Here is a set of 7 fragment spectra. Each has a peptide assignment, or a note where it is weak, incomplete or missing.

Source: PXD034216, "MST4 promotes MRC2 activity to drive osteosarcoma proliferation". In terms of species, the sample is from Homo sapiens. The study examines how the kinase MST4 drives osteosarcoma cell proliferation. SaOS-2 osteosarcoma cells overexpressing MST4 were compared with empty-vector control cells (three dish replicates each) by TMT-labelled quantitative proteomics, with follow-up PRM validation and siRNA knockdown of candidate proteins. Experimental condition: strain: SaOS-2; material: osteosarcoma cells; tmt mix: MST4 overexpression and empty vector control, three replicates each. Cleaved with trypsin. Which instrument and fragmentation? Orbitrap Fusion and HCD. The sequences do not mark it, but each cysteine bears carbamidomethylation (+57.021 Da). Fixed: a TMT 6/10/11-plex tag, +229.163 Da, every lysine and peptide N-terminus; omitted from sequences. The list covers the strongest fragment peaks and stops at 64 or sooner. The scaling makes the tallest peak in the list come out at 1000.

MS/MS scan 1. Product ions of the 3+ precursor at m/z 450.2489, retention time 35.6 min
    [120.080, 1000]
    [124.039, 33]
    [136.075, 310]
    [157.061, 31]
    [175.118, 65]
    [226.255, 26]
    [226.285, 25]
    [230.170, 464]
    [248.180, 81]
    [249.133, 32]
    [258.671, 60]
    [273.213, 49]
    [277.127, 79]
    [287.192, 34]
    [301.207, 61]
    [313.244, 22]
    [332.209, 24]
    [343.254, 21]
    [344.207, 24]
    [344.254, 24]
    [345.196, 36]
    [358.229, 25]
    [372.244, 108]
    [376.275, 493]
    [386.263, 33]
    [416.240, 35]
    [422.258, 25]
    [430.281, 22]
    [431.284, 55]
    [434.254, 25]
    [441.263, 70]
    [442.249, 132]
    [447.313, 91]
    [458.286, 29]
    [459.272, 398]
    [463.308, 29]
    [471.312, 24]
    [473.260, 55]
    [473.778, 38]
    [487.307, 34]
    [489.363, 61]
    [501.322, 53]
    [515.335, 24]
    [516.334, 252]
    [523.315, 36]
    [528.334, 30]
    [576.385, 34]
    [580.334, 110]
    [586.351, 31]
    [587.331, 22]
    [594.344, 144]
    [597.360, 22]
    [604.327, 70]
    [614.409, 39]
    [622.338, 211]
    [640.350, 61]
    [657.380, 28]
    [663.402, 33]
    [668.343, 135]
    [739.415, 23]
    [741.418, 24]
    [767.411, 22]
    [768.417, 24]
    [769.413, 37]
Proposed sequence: AASYFGM(ox)K (confident, 99%)
Elemental formula: C56[13C]8H99N11[15N]2O16S
Peak identities: 120.080 is immonium F; 136.075 is immonium Y; 230.170 is tag ion; 273.213 is a1; 301.207 is b1; 344.254 is a2; 372.244 is b2; 376.275 is y1; 431.284 is a3; 441.263 is b3-H2O; 459.272 is b3; 516.334 is y3-CH4SO; 523.315 is y2; 580.334 is y3; 594.344 is a4; 604.327 is b4-H2O; 622.338 is b4; 663.402 is y4-CH4SO; 769.413 is b5

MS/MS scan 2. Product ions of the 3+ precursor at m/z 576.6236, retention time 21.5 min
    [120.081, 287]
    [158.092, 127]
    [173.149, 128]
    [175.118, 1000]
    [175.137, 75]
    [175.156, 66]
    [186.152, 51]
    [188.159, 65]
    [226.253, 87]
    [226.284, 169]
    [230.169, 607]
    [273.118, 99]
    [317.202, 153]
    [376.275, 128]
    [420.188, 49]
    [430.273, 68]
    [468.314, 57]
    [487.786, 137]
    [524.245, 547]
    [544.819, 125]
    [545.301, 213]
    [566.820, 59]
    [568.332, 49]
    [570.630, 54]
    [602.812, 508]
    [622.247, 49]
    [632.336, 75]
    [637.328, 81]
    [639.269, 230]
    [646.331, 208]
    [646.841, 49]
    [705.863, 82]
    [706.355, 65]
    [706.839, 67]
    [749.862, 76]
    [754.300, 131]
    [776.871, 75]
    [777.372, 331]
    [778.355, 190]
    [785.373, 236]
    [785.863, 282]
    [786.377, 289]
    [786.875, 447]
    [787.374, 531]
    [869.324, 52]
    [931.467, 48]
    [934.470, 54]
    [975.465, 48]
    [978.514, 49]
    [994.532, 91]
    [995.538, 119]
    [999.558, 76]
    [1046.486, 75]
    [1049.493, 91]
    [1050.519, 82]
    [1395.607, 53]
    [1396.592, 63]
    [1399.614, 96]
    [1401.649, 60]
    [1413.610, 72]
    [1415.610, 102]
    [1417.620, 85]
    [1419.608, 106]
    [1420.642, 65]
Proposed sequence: SQGKDDDSFDR (confident, 99%)
Elemental formula: C66[13C]8H116N18[15N]2O27
Peak identities: 120.081 is immonium F; 158.092 is y1-NH3; 175.118 is y1; 230.169 is tag ion; 273.118 is y2-NH3; 317.202 is b1; 420.188 is y3-NH3; 430.273 is b4^2; 487.786 is b5^2; 524.245 is y4; 545.301 is b6^2; 602.812 is b7^2; 622.247 is y5-NH3; 637.328 is b8-H2O^2; 639.269 is y5; 646.331 is b8^2; 754.300 is y6; 777.372 is b10^2; 869.324 is y7

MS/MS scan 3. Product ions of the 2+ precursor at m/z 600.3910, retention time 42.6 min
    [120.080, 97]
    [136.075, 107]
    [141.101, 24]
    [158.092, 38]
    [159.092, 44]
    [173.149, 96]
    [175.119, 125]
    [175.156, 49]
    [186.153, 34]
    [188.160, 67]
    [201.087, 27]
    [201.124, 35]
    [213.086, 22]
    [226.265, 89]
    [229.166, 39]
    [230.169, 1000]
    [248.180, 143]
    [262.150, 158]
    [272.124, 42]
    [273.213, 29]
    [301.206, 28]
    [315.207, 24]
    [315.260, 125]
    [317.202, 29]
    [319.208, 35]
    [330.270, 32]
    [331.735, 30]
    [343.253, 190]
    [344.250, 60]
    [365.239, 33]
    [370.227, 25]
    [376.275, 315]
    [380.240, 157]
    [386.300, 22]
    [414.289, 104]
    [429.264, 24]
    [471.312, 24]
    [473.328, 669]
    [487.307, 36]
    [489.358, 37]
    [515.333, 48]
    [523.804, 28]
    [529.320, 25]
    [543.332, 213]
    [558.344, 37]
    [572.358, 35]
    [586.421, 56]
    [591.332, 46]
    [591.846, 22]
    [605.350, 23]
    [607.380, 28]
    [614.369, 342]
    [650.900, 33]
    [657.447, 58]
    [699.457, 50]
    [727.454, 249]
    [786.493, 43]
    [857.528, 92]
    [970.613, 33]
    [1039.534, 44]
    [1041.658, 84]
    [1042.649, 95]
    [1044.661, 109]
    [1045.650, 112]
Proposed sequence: LAEALPK (confident, 99%)
Elemental formula: C50[13C]8H100N10[15N]2O14
Peak identities: 201.087 is internal-AE; 230.169 is tag ion; 272.124 is internal-AEA; 315.260 is a1; 343.253 is b1; 376.275 is y1; 414.289 is b2; 429.264 is y6^2; 473.328 is y2; 515.333 is a3; 543.332 is b3; 614.369 is b4; 657.447 is y4; 699.457 is a5; 727.454 is b5; 786.493 is y5; 857.528 is y6

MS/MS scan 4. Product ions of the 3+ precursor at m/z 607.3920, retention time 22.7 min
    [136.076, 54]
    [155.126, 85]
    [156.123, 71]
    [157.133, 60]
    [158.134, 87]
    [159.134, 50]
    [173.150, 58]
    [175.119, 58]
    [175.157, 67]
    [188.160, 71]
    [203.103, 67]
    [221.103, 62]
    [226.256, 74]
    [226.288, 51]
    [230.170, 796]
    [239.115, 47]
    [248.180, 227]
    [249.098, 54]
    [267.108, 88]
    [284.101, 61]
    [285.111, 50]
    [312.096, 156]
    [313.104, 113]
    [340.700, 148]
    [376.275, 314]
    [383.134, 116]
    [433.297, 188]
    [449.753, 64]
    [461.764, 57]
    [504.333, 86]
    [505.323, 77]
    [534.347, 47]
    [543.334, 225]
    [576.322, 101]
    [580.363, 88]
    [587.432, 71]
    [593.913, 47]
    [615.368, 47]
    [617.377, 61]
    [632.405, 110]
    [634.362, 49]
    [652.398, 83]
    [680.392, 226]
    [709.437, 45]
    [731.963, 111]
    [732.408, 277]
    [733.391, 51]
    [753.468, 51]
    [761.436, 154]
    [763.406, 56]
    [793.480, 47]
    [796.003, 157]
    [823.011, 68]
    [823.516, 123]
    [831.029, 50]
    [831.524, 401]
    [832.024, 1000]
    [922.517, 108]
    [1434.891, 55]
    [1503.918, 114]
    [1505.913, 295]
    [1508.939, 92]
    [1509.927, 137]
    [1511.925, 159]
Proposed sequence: KIKEEEK (tentative, 45%); alternatively KLKEEEK (tentative, 45%)
Leucine and isoleucine cannot be told apart here.
Peak identities under the best match: 230.170 is tag ion; 376.275 is y1; 505.323 is y2; 587.432 is b1; 593.913 is b4^2; 617.377 is y6^2; 634.362 is y3; 763.406 is y4

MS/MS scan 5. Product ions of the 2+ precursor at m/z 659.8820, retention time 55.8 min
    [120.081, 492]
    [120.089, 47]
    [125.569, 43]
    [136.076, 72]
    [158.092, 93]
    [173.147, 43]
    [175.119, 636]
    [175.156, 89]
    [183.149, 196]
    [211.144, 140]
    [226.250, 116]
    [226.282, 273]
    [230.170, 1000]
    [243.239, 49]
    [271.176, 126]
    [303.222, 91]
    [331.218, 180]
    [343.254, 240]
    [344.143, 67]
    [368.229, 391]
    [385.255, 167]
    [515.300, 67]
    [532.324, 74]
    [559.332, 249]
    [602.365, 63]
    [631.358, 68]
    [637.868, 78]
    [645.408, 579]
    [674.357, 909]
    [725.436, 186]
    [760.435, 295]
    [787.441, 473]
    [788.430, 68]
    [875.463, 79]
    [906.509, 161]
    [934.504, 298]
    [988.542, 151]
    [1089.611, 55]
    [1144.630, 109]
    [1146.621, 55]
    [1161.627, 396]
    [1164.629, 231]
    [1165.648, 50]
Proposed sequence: TLDDLFPLR (confident, 99%)
Elemental formula: C58[13C]4H100N13[15N]O17
Peak identities: 120.081 is immonium F; 158.092 is y1-NH3; 175.119 is y1; 183.149 is internal-PL-CO; 211.144 is internal-PL; 230.170 is tag ion; 271.176 is y2-NH3; 303.222 is a1; 331.218 is b1; 344.143 is internal-LDD; 368.229 is y3-NH3; 385.255 is y3; 515.300 is y4-NH3; 532.324 is y4; 559.332 is b3; 645.408 is y5; 674.357 is b4; 760.435 is y6; 787.441 is b5; 875.463 is y7; 906.509 is a6; 934.504 is b6; 988.542 is y8

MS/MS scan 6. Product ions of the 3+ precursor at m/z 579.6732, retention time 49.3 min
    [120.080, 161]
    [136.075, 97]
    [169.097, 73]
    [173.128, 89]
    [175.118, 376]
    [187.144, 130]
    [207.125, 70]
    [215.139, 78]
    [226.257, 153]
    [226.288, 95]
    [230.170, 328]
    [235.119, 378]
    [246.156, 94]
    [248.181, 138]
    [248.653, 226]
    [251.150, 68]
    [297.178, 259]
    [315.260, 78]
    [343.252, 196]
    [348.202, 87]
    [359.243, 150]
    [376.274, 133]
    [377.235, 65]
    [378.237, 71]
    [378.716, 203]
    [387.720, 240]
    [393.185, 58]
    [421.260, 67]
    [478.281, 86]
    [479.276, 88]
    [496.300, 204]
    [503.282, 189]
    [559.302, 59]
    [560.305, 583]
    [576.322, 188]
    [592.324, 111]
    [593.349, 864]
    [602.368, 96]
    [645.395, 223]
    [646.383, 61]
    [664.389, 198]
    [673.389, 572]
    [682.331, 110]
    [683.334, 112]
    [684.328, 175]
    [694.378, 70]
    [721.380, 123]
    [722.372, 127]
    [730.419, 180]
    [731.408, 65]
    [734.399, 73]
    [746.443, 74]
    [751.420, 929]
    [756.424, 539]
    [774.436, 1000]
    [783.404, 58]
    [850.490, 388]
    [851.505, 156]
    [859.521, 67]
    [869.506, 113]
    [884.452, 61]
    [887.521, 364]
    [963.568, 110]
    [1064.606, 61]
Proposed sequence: ICGLTLVSAPHLAR (confident, 99%)
Elemental formula: C74[13C]4H134N21[15N]O20S
Peak identities: 169.097 is internal-AP; 175.118 is y1; 187.144 is internal-LT-CO; 207.125 is internal-PH-CO; 215.139 is internal-LT; 230.170 is tag ion; 235.119 is internal-PH; 246.156 is y2; 248.653 is y4^2; 251.150 is internal-HL; 297.178 is y5^2; 315.260 is a1; 343.252 is b1; 348.202 is internal-PHL; 359.243 is y3; 393.185 is internal-SAPH; 479.276 is y4-NH3; 496.300 is y4; 503.282 is b2; 560.305 is b3; 576.322 is y5-NH3; 593.349 is y5; 645.395 is a4; 664.389 is y6; 673.389 is b4; 734.399 is y7-NH3; 746.443 is a5; 751.420 is y7; 756.424 is b5-H2O; 774.436 is b5; 850.490 is y8; 859.521 is a6; 869.506 is b6-H2O; 887.521 is b6; 963.568 is y9; 1064.606 is y10

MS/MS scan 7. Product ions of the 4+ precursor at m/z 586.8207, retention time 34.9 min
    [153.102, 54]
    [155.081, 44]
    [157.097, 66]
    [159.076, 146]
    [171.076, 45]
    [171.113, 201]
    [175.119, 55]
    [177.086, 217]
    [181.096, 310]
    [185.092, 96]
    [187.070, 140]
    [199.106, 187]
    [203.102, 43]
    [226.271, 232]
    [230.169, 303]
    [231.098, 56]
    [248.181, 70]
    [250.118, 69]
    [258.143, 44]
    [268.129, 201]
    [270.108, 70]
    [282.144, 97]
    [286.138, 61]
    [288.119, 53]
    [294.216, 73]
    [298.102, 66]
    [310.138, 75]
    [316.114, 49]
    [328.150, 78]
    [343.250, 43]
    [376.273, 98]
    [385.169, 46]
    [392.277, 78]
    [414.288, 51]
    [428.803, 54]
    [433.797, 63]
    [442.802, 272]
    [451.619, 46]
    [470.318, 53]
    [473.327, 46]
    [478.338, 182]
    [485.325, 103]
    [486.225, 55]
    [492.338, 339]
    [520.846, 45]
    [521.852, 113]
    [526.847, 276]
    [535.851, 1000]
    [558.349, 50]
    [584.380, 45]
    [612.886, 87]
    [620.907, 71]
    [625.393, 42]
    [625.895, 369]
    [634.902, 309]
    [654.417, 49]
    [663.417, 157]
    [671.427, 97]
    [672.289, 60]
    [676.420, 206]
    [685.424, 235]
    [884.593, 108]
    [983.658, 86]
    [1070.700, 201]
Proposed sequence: KPVTVSPTTPTSPTEGEAS (confident, 99%)
Elemental formula: C96[13C]8H172N22[15N]2O36
Peak identities: 157.097 is internal-SP-CO; 159.076 is y2-H2O; 171.113 is internal-PT-CO; 177.086 is y2; 181.096 is internal-PT-H2O; 185.092 is internal-SP; 187.070 is internal-EG; 199.106 is internal-PT; 203.102 is internal-TT; 230.169 is tag ion; 231.098 is internal-TE; 268.129 is internal-SPT-H2O; 286.138 is internal-SPT; 288.119 is y3-H2O; 294.216 is b1^2; 298.102 is internal-EGE-H2O; 310.138 is internal-PTE-H2O; 316.114 is internal-EGE; 328.150 is internal-PTE; 385.169 is internal-PTEG; 392.277 is b3^2; 433.797 is b4-H2O^2; 442.802 is b4^2; 492.338 is b5^2; 526.847 is b6-H2O^2; 535.851 is b6^2; 584.380 is b7^2; 625.895 is b8-H2O^2; 634.902 is b8^2; 672.289 is y7-H2O; 676.420 is b9-H2O^2; 685.424 is b9^2; 884.593 is b4; 983.658 is b5; 1070.700 is b6